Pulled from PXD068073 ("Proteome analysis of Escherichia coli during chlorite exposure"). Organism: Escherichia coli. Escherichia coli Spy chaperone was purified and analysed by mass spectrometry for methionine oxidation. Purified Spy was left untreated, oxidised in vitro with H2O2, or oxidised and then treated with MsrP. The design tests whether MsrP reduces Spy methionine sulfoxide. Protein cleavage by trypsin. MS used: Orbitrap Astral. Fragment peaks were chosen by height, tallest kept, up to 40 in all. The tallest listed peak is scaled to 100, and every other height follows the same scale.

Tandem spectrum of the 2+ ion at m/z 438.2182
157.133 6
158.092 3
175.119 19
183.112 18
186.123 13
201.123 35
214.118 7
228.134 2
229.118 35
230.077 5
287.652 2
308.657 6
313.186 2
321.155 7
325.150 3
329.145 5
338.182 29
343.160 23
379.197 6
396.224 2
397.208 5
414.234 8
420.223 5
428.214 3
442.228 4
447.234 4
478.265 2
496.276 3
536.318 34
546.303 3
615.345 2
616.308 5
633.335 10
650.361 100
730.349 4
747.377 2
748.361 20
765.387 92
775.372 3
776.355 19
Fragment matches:
158.092 y1-NH3+
175.119 y1+
615.345 y5+
Top hit: MEITEPR
Assignment confidence: strong
Mods: none
Molecular formula: C36H62N10O13S
Intensity explained: 4%
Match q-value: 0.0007
Order not shown by the fragments: M1-E2, I3-P6